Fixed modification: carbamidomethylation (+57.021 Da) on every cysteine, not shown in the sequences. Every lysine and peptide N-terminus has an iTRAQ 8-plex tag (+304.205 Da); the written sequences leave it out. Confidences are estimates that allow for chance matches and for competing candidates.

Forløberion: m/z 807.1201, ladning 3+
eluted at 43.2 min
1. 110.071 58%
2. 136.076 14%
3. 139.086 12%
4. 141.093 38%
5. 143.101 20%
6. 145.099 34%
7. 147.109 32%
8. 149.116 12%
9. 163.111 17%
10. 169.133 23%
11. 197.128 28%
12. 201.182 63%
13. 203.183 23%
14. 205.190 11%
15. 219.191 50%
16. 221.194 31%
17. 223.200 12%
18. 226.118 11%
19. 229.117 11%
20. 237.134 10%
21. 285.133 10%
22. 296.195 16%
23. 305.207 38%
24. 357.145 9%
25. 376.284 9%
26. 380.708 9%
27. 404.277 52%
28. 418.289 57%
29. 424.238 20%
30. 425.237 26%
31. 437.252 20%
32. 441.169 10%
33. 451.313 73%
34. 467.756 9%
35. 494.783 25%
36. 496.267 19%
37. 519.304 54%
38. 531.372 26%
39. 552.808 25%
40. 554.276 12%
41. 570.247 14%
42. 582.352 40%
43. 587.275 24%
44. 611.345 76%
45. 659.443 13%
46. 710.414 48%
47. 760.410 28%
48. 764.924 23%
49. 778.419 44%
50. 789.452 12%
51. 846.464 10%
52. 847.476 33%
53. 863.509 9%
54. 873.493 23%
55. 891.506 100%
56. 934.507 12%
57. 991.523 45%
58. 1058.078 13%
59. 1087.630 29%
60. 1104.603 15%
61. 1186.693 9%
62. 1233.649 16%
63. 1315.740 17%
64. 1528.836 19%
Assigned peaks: 110.071: immonium H, 169.133: int. PV-CO, 197.128: int. PV, 229.117: int. VE, 237.134: int. HV, 296.195: int. PVV, 376.284: a1+, 404.277: b1+, 424.238: y4++, 425.237: int. PVVE, 451.313: y1+, 467.756: y5++, 496.267: y6++, 519.304: b2+, 552.808: y7++, 611.345: y2+, 710.414: y3+, 760.410: b5-H2O+, 764.924: y11++, 778.419: b5+, 846.464: b14-H2O++, 847.476: y4+, 863.509: a6+, 873.493: b6-H2O+, 891.506: b6+, 934.507: y5+, 991.523: y6+, 1087.630: b8+, 1104.603: y7+, 1186.693: b9+, 1233.649: y8+, 1315.740: b10+, 1528.836: y11+
Sequence: VDTGTLPVVEIGSHVCK - very high, 99%
Modifications: only the fixed ones
Mass error: -0.7 ppm
Explained intensity: 58%
Backbone bonds with an ion: 13 of 16
Protein match: Uncharacterized protein (C7M84_009146, A0A3R7M492)
Organism: Penaeus vannamei
Precursor neutral mass: 2418.338 Da

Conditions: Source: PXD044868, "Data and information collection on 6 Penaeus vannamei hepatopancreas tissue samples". Organism(s): Penaeus vannamei. Sample conditions: material: hepatopancreas; treatment: white spot syndrome virus infection; time: 12 h post infection. Peptides were generated by digestion with trypsin. Note that the instrument was Q Exactive HF.